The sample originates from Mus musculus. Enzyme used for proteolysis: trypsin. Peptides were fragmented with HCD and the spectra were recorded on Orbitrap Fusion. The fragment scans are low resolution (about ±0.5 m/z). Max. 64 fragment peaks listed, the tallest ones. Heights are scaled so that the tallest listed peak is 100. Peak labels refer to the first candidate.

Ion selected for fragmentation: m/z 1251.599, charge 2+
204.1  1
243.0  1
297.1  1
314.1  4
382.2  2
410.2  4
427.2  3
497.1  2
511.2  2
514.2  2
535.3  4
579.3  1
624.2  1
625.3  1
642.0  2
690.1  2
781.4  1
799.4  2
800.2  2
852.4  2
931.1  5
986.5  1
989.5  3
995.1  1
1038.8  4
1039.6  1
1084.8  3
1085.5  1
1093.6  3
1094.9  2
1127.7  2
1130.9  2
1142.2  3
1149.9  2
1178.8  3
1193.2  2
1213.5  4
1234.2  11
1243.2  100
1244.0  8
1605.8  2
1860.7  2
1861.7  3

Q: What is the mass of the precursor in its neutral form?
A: Evaluating 2 × (m/z − 1.00728) gives 2501.183 Da.

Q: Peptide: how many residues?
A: 24 amino acid residues.

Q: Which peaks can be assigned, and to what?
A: y2+ +GK 204.1; y5+ +SML 535.3; y8+ +SMV 852.4; y9+ +H 989.5; y11+ +SH 1213.5; y18+ 1860.7; y18++ 931.1; y20++ +SQ 1038.8; y22++ +AI 1130.9; b2+ +QN 243.0; b3+ +A 314.1; b4+ +I 427.2; b5+ +S 514.2; b21++ 1093.6; b3-NH3+ 297.1; b4-NH3+ 410.2; b5-NH3+ 497.1; b6-NH3+ 625.3; y18+ isotope 1861.7

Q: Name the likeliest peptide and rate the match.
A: QNAISQPASGSTFSHHSMVSMLGK
Posterior probability: 99%
Not ruled out: none

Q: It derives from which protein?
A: Ubiquitin-associated protein 2-like (Ubap2l, Q80X50), residues 341 to 364 (not unique: other genes encoding it, 1).